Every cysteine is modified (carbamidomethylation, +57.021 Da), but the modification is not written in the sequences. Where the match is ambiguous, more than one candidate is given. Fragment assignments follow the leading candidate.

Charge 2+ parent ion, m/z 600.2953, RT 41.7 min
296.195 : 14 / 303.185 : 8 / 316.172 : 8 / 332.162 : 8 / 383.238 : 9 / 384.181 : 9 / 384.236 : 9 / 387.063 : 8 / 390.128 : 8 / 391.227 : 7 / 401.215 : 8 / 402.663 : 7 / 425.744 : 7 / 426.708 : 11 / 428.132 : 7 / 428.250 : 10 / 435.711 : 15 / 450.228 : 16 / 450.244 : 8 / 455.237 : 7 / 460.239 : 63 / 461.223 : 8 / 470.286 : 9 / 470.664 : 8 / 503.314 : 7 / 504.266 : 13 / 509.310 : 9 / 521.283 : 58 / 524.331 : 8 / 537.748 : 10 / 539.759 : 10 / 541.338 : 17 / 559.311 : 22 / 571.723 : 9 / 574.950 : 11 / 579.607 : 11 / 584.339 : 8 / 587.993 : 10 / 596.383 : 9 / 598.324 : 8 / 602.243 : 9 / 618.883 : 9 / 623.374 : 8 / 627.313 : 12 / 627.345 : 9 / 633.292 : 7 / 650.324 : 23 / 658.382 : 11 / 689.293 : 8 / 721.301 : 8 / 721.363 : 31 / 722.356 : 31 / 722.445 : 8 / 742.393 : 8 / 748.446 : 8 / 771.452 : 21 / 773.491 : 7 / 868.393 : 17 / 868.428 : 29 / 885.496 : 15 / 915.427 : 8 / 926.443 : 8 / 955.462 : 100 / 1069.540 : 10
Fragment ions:
450.244,y4
521.283,y5 +A
650.324,y6 +E
721.363,y7 +A
868.428,y8 +F
955.462,y9 +S
332.162,b3 +MLS
633.292,y6-NH3
461.223,b4-H2O
Candidate peptides:
1. MLSFAEAGFRA, 0.99
Modifications: none; Calculated mass: 1198.5805 Da; Error: -3.7 ppm; Explained intensity: 30%; Bonds covered: 6 of 10; Source protein: TetR-family transcriptional regulator (CCNA_02161, A0A0H3C9Q1); Location: 212-222; Neutral mass: 1198.576 Da
Probable co-eluting peptide: LSLNIVVPTDK [z=2] - b4 428.250, y4 460.239, y5 559.311, y8 885.496

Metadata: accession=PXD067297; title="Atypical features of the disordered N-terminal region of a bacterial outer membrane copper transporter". Sample from Caulobacter vibrioides NA1000. Recorded for this sample: strain: NA1000; medium: PYE. Digested with trypsin. Source instrument: timsTOF Pro.